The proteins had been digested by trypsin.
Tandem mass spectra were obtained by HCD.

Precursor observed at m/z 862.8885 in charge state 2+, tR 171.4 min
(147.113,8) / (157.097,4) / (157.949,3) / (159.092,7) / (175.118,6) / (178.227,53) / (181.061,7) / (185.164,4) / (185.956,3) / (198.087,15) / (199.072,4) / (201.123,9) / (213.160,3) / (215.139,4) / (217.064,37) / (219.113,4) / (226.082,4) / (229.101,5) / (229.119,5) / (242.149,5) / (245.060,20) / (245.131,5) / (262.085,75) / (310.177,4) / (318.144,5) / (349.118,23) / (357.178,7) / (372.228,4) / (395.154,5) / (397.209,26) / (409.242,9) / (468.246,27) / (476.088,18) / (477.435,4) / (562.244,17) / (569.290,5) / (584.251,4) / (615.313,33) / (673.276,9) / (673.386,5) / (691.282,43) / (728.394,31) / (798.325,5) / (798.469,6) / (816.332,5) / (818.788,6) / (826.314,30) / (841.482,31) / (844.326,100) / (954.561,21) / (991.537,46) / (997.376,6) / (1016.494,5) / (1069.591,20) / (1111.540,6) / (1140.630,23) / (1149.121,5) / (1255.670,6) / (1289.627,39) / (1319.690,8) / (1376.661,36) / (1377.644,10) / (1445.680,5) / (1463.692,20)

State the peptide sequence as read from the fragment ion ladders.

Neutral mass 1723.762 Da (precursor m/z 862.8885, 2+).

y ions, from the C-terminus, starting at water plus a proton (19.018):
y1 147.113: +128.095 = K
y2 310.177: +163.064 = Y
y3 397.209: +87.032 = S
y4 468.246: +71.037 = A
y5 615.313: +147.067 = F
y6 728.394: +113.081 = L/I
y7 841.482: +113.088 = L/I
y8 954.561: +113.079 = L/I
y9 1069.591: +115.030 = D
y10 1140.630: +71.039 = A
y11 1289.627: +148.997 = C(+45.99)
y12 1376.661: +87.034 = S
y13 1463.692: +87.031 = S
Delta mass, final y ion to intact peptide (MH+): 261.08 = perhaps M(+15.99) + N (order unknown)

For the b series, read from the N-terminus and start from a proton (1.007):
b2 262.085: +261.078 = perhaps M(+15.99) + N (order unknown)
b3 349.118: +87.033 = S
b? 997.376: +648.258 = residues left unassigned

Combined: {261.078}SSC(mmts)ADLLLFASYK. These steps give only the mass of each gap. I and L are not distinguished.

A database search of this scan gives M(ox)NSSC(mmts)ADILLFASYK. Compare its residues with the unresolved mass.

The gap of 261.078 is M(ox)N, calculated 261.078.
Its calculated mass is 1723.762 Da, and the precursor gives 1723.762.

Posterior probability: 0.99
What each peak is: 147.113 [y(1)], 198.087 [b(2)-CH4SO], 201.123 [int. DI-CO], 219.113 [int. FA], 229.119 [int. DI], 245.060 [b(2)-NH3], 262.085 [b(2)], 310.177 [y(2)], 349.118 [b(3)], 397.209 [y(3)], 468.246 [y(4)], 615.313 [y(5)], 728.394 [y(6)], 841.482 [y(7)], 954.561 [y(8)], 997.376 [b(9)], 1069.591 [y(9)], 1140.630 [y(10)], 1289.627 [y(11)], 1376.661 [y(12)], 1445.680 [y(13)-H2O], 1463.692 [y(13)]